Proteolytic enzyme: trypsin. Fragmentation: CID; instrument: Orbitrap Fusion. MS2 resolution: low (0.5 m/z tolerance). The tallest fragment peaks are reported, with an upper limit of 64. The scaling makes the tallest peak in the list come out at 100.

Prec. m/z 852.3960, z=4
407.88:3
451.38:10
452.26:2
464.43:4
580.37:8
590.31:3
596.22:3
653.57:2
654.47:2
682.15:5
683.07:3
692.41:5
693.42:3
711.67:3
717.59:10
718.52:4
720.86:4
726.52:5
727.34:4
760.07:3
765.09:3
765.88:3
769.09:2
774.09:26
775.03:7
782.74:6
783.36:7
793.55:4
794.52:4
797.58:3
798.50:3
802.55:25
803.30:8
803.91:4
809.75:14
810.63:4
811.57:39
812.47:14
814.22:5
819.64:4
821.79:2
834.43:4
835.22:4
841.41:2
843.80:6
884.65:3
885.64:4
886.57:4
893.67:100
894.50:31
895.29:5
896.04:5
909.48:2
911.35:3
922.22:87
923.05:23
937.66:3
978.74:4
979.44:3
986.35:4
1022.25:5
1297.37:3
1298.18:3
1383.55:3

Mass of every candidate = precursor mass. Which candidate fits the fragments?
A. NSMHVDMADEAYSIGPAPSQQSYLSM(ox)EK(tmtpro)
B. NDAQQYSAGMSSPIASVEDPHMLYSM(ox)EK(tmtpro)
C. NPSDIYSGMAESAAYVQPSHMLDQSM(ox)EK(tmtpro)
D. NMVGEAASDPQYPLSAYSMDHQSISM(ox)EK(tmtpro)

(A)
Matched b and y fragment ions: 20 for A, 9 for B, 9 for C and 10 for D.

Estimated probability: 98%
Fragment assignments: y13^2+ = 893.67 | y14^2+ = 922.22 | b15^2+ = 811.57 | b14-18^2+ = 774.09 | b15-18^2+ = 802.55 | y11^2+ = 809.75 | y9^2+ = 717.59 | y1 = 451.38 | y2 = 580.37 | y16^2+ = 1022.25 | y5-18 = 909.48